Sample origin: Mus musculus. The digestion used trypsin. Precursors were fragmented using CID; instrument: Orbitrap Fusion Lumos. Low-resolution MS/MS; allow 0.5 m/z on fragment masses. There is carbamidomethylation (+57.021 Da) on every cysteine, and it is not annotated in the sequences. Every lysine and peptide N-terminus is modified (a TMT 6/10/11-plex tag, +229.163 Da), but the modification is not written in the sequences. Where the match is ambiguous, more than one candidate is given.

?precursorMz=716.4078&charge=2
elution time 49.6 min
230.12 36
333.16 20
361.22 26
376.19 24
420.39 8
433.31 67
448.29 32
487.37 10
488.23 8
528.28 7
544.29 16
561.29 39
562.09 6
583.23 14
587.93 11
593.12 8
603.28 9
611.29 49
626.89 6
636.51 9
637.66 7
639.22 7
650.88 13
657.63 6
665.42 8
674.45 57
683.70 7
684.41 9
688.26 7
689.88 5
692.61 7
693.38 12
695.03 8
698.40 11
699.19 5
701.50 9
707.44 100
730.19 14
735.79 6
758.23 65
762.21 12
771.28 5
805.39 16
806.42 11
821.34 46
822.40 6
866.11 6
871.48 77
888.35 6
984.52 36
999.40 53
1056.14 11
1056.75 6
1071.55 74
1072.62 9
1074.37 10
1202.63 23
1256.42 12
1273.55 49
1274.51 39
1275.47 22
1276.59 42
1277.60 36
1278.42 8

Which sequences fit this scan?
MSYFLQGK (0.99)

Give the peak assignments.
- parent-H2O++, 707.44
- b5+, 871.48
- y7+, 1071.55
- y2+, 433.31
- b4+, 758.23
- y4+, 674.45
- b6+, 999.40
- b3+, 611.29
- y5+, 821.34
- y3+, 561.29
- y6+, 984.52
- b2+, 448.29
- b1+, 361.22
- y1+, 376.19
- a1+, 333.16
- y3-NH3+, 544.29
- a3+, 583.23
- y7+ 13C, 1072.62
- b3-H2O+, 593.12
- a2+, 420.39
- y5+ 13C, 822.40
- y3+ 13C, 562.09

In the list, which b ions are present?
b1, b2, b3, b4, b5 and b6.

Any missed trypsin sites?
No, none.

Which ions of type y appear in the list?
y1, y2, y3, y4, y5, y6 and y7.